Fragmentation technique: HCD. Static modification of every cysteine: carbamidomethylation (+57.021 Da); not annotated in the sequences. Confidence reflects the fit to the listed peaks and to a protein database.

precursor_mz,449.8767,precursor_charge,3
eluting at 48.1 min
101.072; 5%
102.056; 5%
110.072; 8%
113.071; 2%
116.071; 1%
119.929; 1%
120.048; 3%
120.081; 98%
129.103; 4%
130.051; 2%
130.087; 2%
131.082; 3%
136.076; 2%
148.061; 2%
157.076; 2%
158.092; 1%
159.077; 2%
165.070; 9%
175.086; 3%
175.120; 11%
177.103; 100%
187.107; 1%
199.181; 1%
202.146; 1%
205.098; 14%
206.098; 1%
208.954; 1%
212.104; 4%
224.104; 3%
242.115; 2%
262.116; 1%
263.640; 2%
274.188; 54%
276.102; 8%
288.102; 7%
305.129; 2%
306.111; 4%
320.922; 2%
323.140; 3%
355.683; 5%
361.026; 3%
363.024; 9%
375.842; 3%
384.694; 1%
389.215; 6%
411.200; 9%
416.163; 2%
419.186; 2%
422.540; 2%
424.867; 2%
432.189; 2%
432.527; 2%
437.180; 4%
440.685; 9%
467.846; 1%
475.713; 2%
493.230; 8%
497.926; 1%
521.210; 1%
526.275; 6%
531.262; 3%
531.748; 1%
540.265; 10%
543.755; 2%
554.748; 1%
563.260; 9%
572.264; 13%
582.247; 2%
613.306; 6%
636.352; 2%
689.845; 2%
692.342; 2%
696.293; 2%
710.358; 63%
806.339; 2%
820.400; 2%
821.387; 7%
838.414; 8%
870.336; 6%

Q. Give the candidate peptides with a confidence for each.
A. GFGTM(+15.99)QPSHDVR
Est. probability: 0.99
Other possibilities: none close

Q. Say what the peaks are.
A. imm Q at 101.072, imm H at 110.072, imm F at 120.081, int(GT-CO) at 131.082, y1-NH3 at 158.092, int(GT) at 159.077, y1 at 175.120, a2 at 177.103, b2 at 205.098, b3 at 262.116, y4²⁺ at 263.640, y2 at 274.188, int(M(+15.99)Q) at 276.102, int(GTM(+15.99)-H2O) at 288.102, int(GTM(+15.99)) at 306.111, y6²⁺ at 355.683, y3 at 389.215, y7-NH3²⁺ at 411.200, int(PSHD) at 437.180, y8²⁺ at 493.230, y4 at 526.275, y10-CH4SO²⁺ at 540.265, y9²⁺ at 543.755, y10-H2O²⁺ at 563.260, y10²⁺ at 572.264, y5 at 613.306, y6-H2O at 692.342, y6 at 710.358, y7-H2O at 820.400, y7-NH3 at 821.387, y7 at 838.414

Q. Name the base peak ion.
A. The annotation at m/z 177.103 is a2, which stands for the first 2 residues (GF), charge 1+, minus CO.

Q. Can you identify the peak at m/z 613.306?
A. For m/z 613.306, the assignment is y5: the last 5 residues (SHDVR), charge 1+.

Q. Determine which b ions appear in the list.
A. b2 and b3.

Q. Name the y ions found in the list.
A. y1, y2, y3, y4, y5, y6, y7, y8, y9 and y10.